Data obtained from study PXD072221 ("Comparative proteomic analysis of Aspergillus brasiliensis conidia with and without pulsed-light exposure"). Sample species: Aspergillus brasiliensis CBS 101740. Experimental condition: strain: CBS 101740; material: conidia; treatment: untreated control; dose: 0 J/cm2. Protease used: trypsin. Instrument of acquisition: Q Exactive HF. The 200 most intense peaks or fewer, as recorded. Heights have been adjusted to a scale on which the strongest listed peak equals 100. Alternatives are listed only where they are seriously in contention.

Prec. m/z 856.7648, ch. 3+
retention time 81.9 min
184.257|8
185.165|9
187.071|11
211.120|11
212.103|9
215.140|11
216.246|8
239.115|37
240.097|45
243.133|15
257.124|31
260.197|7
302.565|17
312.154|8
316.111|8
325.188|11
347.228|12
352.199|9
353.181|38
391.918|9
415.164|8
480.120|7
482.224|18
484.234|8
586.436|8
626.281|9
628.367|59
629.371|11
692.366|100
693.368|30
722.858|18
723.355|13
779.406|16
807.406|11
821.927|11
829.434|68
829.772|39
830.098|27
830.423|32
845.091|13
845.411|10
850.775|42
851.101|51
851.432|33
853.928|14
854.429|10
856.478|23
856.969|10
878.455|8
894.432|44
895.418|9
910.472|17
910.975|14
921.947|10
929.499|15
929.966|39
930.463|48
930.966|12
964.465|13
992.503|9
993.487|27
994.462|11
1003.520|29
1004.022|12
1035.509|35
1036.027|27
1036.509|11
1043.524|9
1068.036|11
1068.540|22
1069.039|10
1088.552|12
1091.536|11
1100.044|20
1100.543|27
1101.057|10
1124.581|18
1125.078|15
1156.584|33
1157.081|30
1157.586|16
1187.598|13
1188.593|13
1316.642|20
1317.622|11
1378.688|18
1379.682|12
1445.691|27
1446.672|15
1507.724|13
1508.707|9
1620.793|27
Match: QQLESYISRVEEIVSDPTM(ox)SLK, confident, 99%
Mods: oxidation on M19 | Elemental formula: C110H182N28O40S | Precursor error: -2.5 ppm | Share of listed intensity explained: 66% | Backbone bonds with an ion: 11 of 21 | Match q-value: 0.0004 | Residues whose order the peaks leave open: S5-Y6, S8-I13, P17-M19, L21-K22
Peak labels:
ion	m/z
LE-CO internal	215.14
b2-H2O	239.12
b2-NH3	240.10
LE internal	243.13
b2	257.12
y2	260.20
y3	347.23
b3-H2O	352.20
b3-NH3	353.18
b4-NH3	482.22
y6-CH4SO	628.37
y6-CH4SO 13C	629.37
y6	692.37
y6 13C	693.37
b12-H2O(2+)	722.86
b12-H2O(2+) 13C	723.36
b13-H2O(2+)	779.41
y7	807.41
b14-NH3(2+)	829.43
y8-CH4SO	830.42
b7-NH3	845.41
precursor-H2O(3+)	850.78
y15(2+)	853.93
y15(2+) 13C	854.43
y8	894.43
y16(2+)	910.47
y16(2+) 13C	910.98
b16-H2O(2+)	929.97
b16-H2O(2+) 13C	930.46
b16-H2O(2+) 13C2	930.97
y9	993.49
y18-CH4SO(2+)	1003.52
y18-CH4SO(2+) 13C	1004.02
y18(2+)	1035.51
b9-NH3	1088.55
y19-NH3(2+)	1091.54
y19(2+)	1100.04
y19(2+) 13C	1100.54
y20-CH4SO(2+)	1124.58
y20-CH4SO(2+) 13C	1125.08
y20(2+)	1156.58
y20(2+) 13C	1157.08
y20(2+) 13C2	1157.59
b10-NH3	1187.60
b10-NH3 13C	1188.59
b11-NH3	1316.64
b12-NH3	1445.69
y13-NH3	1446.67